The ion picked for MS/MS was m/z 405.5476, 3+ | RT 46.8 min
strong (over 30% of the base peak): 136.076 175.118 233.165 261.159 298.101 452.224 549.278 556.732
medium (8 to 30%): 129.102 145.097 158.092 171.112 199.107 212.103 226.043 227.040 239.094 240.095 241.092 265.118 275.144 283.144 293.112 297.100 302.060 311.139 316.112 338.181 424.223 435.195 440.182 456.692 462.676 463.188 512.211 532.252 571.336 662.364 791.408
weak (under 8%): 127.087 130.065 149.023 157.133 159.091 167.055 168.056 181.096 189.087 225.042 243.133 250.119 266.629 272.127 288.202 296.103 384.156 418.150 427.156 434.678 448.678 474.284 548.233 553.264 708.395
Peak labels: 175.118 -> y1 | 338.181 -> y2 | 452.224 -> y3 | 549.278 -> y4 | 275.144 -> y4++ | 662.364 -> y5 | 791.408 -> y6 | 261.159 -> b2 | 424.223 -> b3 | 553.264 -> b4 | 158.092 -> y1-NH3 | 435.195 -> y3-NH3 | 532.252 -> y4-NH3 | 266.629 -> y4-NH3++ | 233.165 -> a2 | 212.103 -> int(PN) | 243.133 -> int(EL) | 265.118 -> int(YE-CO) | 283.144 -> int(FY-CO) | 293.112 -> int(YE) | 311.139 -> int(FY) | 440.182 -> int(FYE) | 136.076 -> Imm-Y
Sequences that fit: {"IFYELPNYR": "99%"}
Precursor mass error: +6.4 ppm
Bond coverage: 7 of 8
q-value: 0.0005
From protein: Gamma-crystallin S (CRYGS, P22914)
Location: 138-146
Protein's organism: Homo sapiens
Precursor neutral mass: 1213.621 Da
Termini: one end was not made by the enzyme

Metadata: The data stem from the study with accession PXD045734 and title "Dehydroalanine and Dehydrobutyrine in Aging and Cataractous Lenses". Biological source: Homo sapiens. Experimental condition: material: lens fiber cells; extract: urea-insoluble fraction; lens region: outer nucleus. The peptides result from digestion with trypsin. Tandem mass spectra were obtained on Q Exactive by means of HCD fragmentation.